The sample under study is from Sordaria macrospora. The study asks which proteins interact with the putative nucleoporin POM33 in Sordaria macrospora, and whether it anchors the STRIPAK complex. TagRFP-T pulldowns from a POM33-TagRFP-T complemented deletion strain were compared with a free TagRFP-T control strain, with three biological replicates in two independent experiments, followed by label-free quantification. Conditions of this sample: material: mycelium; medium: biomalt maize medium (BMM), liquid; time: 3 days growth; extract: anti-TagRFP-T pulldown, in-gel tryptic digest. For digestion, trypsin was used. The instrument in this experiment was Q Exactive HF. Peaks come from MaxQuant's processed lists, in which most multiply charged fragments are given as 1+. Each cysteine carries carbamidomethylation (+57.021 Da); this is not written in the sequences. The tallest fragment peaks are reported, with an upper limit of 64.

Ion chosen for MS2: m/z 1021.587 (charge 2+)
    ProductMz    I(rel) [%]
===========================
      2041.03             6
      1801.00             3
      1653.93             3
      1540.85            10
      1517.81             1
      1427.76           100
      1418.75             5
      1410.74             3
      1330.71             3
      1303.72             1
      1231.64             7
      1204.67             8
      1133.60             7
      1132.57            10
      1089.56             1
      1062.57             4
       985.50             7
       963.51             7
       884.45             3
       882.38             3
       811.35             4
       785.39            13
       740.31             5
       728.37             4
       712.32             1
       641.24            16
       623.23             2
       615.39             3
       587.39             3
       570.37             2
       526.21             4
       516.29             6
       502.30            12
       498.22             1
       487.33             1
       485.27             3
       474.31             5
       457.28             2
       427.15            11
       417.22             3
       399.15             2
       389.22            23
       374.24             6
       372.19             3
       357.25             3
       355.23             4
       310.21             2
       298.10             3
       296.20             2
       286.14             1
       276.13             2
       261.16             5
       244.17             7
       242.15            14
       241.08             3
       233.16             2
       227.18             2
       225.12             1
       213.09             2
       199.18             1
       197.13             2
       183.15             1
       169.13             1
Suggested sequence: LQFLLPVVFTVGPDVNQR
ID confidence: probable, 90%
Modifications: none | Matched intensity: 68% | Backbone bonds with an ion: 11 of 17 | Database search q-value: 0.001 | Protein match: Band 7 domain-containing protein (SMACR_07504, A0A8S8ZGI3) | Organism: Sordaria macrospora | Observed mass: 2041.159 Da | Order not fixed by the main ion series: L1-Q2, T10-V11, P13-D14, V15-R18
Identified fragments:
- 516.29: y(4)
- 728.37: y(6)
- 785.39: y(7)
- 985.50: y(9)
- 1132.57: y(10)
- 1231.64: y(11)
- 1330.71: y(12)
- 1427.76: y(13)
- 1540.85: y(14)
- 1653.93: y(15)
- 1801.00: y(16)
- 242.15: b(2)
- 389.22: b(3)
- 502.30: b(4)
- 615.39: b(5)
- 1410.74: y(13)-NH3
- 225.12: b(2)-NH3
- 372.19: b(3)-NH3
- 485.27: b(4)-NH3
- 474.31: a(4)
- 587.39: a(5)
- 169.13: int PV-CO
- 197.13: int PV
- 199.18: int LL-CO
- 213.09: int PD
- 227.18: int LL
- 233.16: int FL-CO
- 261.16: int FL
- 276.13: int QF
- 296.20: int PVV
- 310.21: int LPV
- 374.24: int FLL